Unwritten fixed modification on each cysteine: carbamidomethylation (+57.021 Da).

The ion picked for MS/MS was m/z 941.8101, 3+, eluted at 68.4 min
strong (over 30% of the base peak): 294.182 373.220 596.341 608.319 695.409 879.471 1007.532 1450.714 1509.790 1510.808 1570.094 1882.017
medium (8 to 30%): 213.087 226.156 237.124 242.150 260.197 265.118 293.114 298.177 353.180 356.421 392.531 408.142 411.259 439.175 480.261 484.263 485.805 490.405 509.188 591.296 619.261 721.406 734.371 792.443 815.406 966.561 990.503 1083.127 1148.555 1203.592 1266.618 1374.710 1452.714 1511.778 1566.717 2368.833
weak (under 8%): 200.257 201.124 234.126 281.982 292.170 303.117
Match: GIPKGEALVTYEDPSCVQSAIQWFK
Est. probability: 90%
Modified residues: only the fixed ones; Calculated monoisotopic mass: 2822.3949 Da; Protein match: Fusion; RNA binding protein, putative (G4LVS7); Location: 262-286; Species: Schistosoma mansoni
Ion assignments: [(596.341, "internal PKGEAL"), (879.471, "y7"), (1450.714, "y12"), (294.182, "y2"), (608.319, "y4"), (1007.532, "y8"), (480.261, "y3"), (792.443, "y6"), (990.503, "y8-NH3"), (1266.618, "y10"), (966.561, "b10"), (591.296, "y4-NH3"), (721.406, "y5"), (509.188, "internal TYED"), (408.142, "internal YED")]

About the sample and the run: Species: Schistosoma mansoni. Conditions of this sample: material: esophageal fragment; time: adult, 45 days after mouse infection. Proteins were subjected to digestion with trypsin.